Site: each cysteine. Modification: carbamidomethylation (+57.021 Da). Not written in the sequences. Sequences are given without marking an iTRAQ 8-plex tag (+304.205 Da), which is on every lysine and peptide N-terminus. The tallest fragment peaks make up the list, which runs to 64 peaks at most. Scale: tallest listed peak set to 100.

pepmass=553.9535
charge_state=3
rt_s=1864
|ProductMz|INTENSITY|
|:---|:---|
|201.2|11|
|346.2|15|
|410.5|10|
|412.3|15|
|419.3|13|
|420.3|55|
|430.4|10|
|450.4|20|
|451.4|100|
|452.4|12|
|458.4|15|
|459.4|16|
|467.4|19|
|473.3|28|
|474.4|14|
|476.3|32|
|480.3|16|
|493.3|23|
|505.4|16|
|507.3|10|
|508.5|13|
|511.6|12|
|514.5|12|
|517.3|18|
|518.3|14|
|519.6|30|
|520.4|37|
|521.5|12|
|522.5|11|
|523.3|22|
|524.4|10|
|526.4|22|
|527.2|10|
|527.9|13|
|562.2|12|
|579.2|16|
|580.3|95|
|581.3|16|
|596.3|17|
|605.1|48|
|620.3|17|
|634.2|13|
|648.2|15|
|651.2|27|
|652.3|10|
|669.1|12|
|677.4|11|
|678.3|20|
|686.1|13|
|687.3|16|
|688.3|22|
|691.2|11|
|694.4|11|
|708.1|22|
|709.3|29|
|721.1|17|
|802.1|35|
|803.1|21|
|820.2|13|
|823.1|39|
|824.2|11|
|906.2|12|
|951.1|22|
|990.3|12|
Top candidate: QM[Oxidation]QEDEQK (95%)
PTMs: oxidation on M2
Formula: C54[13C]14H114N18[15N]2O25S
Calculated mass: 1658.8395 Da
Precursor error: -0.5 ppm
Share of listed intensity explained: 33%
Bond coverage: 4 of 7
Order not shown by the fragments: Q1-M2, Q3-E4, D5-E6
Marked peaks: y1 at 451.4; b2 at 580.3; b7^2 at 605.1; y4 at 823.1; y5^2 or b5^2 at 476.3; y3 or b3 at 708.1; y2 at 579.2; b2 13C at 581.3; y4^2 at 412.3; b4^2 at 419.3; y1 13C at 452.4; y4 13C at 824.2; y3-NH3 or b3-NH3 at 691.2

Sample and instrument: Source organism: Rattus rattus. Recorded for this sample: material: INS-1E insulinoma cells; strain: INS-1E. Digestion was done with trypsin. The peptide ions were fragmented by CID; the mass spectrometer was LTQ Orbitrap Velos. The fragment scans are low resolution (about ±0.5 m/z).